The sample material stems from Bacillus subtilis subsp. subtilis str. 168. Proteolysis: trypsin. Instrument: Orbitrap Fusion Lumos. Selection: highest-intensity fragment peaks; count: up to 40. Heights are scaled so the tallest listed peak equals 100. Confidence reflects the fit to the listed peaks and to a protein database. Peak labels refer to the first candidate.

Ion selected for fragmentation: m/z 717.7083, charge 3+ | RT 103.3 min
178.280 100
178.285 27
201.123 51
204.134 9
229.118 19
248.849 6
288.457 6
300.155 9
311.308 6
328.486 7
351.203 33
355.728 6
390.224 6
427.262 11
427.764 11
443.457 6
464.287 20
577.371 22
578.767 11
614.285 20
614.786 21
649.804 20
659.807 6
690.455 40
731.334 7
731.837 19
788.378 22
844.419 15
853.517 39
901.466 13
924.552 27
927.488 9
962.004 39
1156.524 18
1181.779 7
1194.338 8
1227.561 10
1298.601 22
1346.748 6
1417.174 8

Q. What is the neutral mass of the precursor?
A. 2150.103 Da, the result of (m/z minus 1.00728) times 3.

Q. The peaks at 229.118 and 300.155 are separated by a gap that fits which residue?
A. The gap amounts to 71.037; the matching residue is alanine (A) at residue mass 71.037.

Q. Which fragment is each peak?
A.
204.134	y2 +GK
351.203	y3 +F
464.287	y4 +L
577.371	y5 +I
690.455	y6 +L
853.517	y7 +Y
427.262	y7++
924.552	y8 +A
962.004	y17++
229.118	b2 +DI
300.155	b3 +A
1156.524	b10
578.767	b10++
1227.561	b11 +A
614.285	b11++
1298.601	b12 +A
649.804	b12++
731.334	b13++ +Y
844.419	b15++ +LI
201.123	a2
427.764	y7++ iso1
614.786	b11++ iso1

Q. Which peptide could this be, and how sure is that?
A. DIALNHSFEEAAYLILFGK
Probability: 99%
Not ruled out: nothing close

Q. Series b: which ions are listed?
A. b2, b3, b10, b11, b12, b13 and b15.

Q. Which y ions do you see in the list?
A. y2, y3, y4, y5, y6, y7, y8 and y17.

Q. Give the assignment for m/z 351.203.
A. That's y3 at m/z 351.203, in other words the last 3 residues (FGK), charge 1+.